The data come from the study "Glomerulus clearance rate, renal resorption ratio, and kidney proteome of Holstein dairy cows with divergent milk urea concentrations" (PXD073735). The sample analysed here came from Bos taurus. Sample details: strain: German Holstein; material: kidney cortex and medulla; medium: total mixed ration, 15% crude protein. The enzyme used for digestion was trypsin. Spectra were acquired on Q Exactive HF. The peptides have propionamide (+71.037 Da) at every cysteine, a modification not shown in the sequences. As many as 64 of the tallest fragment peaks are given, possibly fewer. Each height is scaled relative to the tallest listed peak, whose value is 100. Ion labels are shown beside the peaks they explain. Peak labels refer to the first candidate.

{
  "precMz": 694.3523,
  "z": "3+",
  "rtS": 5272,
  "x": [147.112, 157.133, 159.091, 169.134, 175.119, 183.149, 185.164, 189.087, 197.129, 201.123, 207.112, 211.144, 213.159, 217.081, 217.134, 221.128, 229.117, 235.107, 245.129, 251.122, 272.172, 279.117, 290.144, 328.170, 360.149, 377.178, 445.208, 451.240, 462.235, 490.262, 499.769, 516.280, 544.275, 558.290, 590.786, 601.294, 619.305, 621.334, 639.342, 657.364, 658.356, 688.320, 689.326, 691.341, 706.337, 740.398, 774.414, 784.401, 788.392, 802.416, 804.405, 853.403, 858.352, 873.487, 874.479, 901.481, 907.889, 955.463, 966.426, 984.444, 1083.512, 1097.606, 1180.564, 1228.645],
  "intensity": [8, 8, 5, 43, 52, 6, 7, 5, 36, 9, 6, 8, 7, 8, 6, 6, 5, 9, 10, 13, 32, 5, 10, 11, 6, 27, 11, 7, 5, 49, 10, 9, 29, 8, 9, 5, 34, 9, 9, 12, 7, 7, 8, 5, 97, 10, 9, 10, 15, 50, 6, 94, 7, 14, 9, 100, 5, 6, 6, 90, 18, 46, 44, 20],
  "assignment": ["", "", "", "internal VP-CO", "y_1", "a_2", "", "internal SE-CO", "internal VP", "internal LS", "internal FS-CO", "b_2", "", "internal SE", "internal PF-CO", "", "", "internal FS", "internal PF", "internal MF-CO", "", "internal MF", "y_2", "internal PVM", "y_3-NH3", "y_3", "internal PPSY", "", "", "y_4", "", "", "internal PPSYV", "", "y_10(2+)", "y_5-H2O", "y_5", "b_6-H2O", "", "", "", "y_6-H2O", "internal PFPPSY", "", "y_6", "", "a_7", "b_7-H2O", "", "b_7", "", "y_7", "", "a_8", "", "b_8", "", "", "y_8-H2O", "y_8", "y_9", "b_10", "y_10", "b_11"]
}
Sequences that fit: {"LPFPPSYVPVMFSELSDR": 0.99}
Elemental formula: C98H145N21O27S
Theoretical neutral mass: 2080.0339 Da
Precursor mass error: +0.5 ppm
Matched intensity: 83%
Bonds covered: 12 of 17
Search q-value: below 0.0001
Neutral mass: 2080.035 Da
Residues whose order the peaks leave open: L1-P2, F3-Y7